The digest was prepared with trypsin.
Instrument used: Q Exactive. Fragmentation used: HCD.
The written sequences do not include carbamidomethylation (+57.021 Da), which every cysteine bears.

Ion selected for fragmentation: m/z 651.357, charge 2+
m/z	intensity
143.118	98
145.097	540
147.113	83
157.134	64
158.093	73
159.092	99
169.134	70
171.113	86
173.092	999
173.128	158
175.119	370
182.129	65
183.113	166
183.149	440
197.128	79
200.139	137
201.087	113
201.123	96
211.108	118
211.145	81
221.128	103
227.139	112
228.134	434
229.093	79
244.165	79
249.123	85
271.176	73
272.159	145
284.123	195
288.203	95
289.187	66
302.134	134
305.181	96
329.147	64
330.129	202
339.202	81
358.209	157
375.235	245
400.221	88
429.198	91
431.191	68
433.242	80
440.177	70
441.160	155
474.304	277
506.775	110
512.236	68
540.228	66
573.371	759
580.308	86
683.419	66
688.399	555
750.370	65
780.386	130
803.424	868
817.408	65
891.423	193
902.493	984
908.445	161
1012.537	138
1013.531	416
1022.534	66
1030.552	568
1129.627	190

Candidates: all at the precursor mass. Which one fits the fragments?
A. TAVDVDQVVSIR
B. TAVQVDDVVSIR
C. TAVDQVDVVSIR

It is B, TAVQVDDVVSIR. Count of matched b and y ions: 9 for A, 13 for B and 10 for C.

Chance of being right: 0.99
Fragment matches: 143.118 int(AV-CO) | 145.097 a2 | 158.093 y1-NH3 | 171.113 int(AV) | 173.092 b2 | 173.128 int(SI-CO) | 175.119 y1 | 183.113 int(SI-H2O) | 200.139 int(VQ-CO) | 201.123 int(SI) | 228.134 int(VQ) | 244.165 a3 | 271.176 y2-NH3 | 272.159 b3 | 288.203 y2 | 330.129 int(VDD) | 358.209 y3-NH3 | 375.235 y3 | 400.221 b4 | 429.198 int(VDDV) | 474.304 y4 | 506.775 y9-H2O++ | 573.371 y5 | 688.399 y6 | 803.424 y7 | 902.493 y8 | 1012.537 y9-H2O | 1013.531 y9-NH3 | 1030.552 y9 | 1129.627 y10